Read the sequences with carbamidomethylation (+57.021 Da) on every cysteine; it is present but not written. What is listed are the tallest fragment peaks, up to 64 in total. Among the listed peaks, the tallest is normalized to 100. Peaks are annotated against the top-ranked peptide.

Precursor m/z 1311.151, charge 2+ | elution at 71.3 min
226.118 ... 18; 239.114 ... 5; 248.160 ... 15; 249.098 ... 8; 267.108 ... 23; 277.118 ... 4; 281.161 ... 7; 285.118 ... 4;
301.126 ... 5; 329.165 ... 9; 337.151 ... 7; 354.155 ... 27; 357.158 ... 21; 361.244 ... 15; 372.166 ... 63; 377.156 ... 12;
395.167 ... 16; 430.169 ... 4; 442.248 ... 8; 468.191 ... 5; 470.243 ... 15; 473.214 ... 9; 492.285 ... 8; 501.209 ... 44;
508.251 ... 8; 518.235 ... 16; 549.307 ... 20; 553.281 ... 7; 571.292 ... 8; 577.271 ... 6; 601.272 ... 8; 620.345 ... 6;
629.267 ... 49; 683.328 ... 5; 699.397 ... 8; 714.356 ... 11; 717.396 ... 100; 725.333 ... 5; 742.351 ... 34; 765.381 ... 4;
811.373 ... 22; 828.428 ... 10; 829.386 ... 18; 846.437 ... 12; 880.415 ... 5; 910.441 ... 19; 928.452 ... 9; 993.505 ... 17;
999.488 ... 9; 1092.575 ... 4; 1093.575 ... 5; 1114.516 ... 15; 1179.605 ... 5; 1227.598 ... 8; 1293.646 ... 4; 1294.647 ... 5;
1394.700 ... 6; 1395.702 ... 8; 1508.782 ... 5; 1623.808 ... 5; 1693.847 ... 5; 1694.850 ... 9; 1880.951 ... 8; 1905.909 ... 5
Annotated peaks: int PAG at 226.118 | int HE-CO at 239.114 | y2+ at 248.160 | int HE-H2O at 249.098 | int HE at 267.108 | int FE at 277.118 | b3-H2O+ at 354.155 | int PAGM at 357.158 | y3+ at 361.244 | b3+ at 372.166 | int HEQ-H2O at 377.156 | int HEQ at 395.167 | int YHE at 430.169 | int PAGML at 470.243 | a4+ at 473.214 | y4+ at 492.285 | b4+ at 501.209 | int HEQL at 508.251 | y5+ at 549.307 | int PAGMLT at 571.292 | a5+ at 601.272 | y6+ at 620.345 | b5+ at 629.267 | a6+ at 714.356 | y7+ at 717.396 | b6+ at 742.351 | b7-H2O+ at 811.373 | y8-H2O+ at 828.428 | b7+ at 829.386 | y8+ at 846.437 | b8-H2O+ at 910.441 | b8+ at 928.452 | y9+ at 993.505 | b9+ at 999.488 | y10+ at 1092.575 | y10+ isotope at 1093.575 | b10+ at 1114.516 | y11+ at 1179.605 | b11+ at 1227.598 | y12+ at 1293.646 | y12+ isotope at 1294.647 | y13+ at 1394.700 | y13+ isotope at 1395.702 | y16+ at 1693.847 | y16+ isotope at 1694.850
Best hit: AYHEQLSVADITNSVFEPAGMLTK
Confidence in the match: secure
Modifications: none
Cleavages seen: 20 of 23
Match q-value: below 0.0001
Protein's organism: Leishmania mexicana
Observed mass: 2620.287 Da

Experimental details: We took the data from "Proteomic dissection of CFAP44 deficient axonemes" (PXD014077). Source species: Leishmania mexicana MHOM/GT/2001/U1103. Recorded for this sample: strain: MHOM/GT/2001/U1103 Cas9 T7; material: flagellar skeletons (axonemes) of promastigotes; genotype: parental (Cas9 T7); extract: detergent- and salt-insoluble flagellar skeleton fraction. Proteins were cut into peptides with trypsin. MS2 spectra: HCD, acquired on Q Exactive.